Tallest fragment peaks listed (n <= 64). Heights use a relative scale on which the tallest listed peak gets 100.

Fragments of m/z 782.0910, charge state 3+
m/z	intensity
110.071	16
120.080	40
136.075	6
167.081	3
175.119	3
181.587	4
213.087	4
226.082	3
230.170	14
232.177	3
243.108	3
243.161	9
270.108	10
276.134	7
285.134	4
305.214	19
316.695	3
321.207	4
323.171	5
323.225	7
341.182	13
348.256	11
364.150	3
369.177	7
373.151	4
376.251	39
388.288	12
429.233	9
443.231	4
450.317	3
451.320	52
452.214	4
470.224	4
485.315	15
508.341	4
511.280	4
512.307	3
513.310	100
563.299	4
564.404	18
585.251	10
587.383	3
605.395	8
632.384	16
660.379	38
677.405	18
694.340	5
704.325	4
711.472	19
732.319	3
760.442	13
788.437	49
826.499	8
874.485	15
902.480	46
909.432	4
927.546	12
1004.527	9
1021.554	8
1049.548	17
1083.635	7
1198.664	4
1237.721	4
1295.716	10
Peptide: (+304.21)-AHFQNFPN(+0.98)GVTDFIK(+304.21) [0.99]
Mods: a TMTpro tag on the N-terminus, deamidation on N8 and a TMTpro tag on K15
Matched intensity: 78%
Bonds covered: 13 of 14
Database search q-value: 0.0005
Protein match: Transportin-1 (Tnpo1, Q8BFY9)
Measured neutral mass: 2343.251 Da
Annotation: y1 451.320, y2 564.404, y3 711.472, y4 826.499, y5 927.546, y7 1083.635, y8 1198.664, y9 1295.716, b1 376.251, b2 513.310, b3 660.379, b4 788.437, b5 902.480, b6 1049.548, b5-NH3^2+ 443.231, a1 348.256, a2 485.315, a3 632.384, a4 760.442, a5 874.485, a6 1021.554, int. PN(+0.98) 213.087, int. QN 243.108, int. PN(+0.98)G 270.108, int. FQ 276.134, int. HF 285.134, int. TDF 364.150, int. PN(+0.98)GV 369.177, int. PN(+0.98)GVT 470.224, int. PN(+0.98)GVTD 585.251, imm. H 110.071, imm. F 120.080, tag ion 305.214

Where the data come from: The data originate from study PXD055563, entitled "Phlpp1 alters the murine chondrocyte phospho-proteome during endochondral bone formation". The origin of the sample is Mus musculus. Sample conditions: material: chondrocytes; extract: total protein (unenriched); fraction: 08. Enzymatic digestion was performed using trypsin. MS instrument: Orbitrap Fusion Lumos.